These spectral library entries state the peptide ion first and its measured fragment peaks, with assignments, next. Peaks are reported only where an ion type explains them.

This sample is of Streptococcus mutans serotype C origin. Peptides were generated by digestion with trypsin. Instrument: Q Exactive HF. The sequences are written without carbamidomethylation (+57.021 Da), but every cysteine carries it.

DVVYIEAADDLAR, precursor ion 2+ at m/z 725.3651
1136.556   620 y10
973.493   681 y9
860.409   839 y8
842.392   116 y8-18
731.368   531 y7
660.332   274 y6
589.288   150 y5
477.233   173 b4
474.266   261 y4
359.239   291 y3
314.170   759 b3
277.155   88 int. YI
263.139   122 int. VY
249.159   191 int. YI-28
243.135   33 int. IE
235.144   147 int. VY-28
215.139   85 int. IE-28
215.102   1000 b2
187.108   666 a2
175.119   197 y1
136.076   377 Imm-Y
Conf.: confident

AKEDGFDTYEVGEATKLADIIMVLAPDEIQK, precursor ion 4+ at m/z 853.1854
1613.664   57 b15
1441.583   51 b13
1255.539   173 b11
1156.488   67 b10
1134.553   177 b21^2 iso1
1134.055   116 b21^2
1077.505   194 b20^2
1020.967   240 b19^2
1012.571   208 y9
913.496   399 y8
800.415   619 y7
763.323   39 b7
729.377   1000 y6
632.330   46 y5
583.273   48 int. PDEIQ
517.296   67 y4
365.193   133 y6^2
275.170   55 y2
258.146   120 y2-17
242.151   42 int. IQ
Conf.: confident

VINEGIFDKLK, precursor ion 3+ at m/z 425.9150
949.533   130 y8
820.493   425 y7
763.467   102 y6
650.389   543 y5
503.318   203 y4
466.259   102 y8-18^2
391.198   116 int. FDK
388.291   232 y3
301.114   286 int. NEG
260.198   159 y2
244.129   129 int. DK
244.093   388 int. NE
228.133   126 int. IN
226.082   147 int. NE-18
216.098   255 int. NE-28
213.160   143 b2
185.165   1000 a2
171.112   155 int. GI
147.113   354 y1
143.118   717 int. GI-28
130.086   262 y1-17
129.102   777 y1-18
120.081   932 Imm-F
102.055   239 Imm-E
Conf.: confident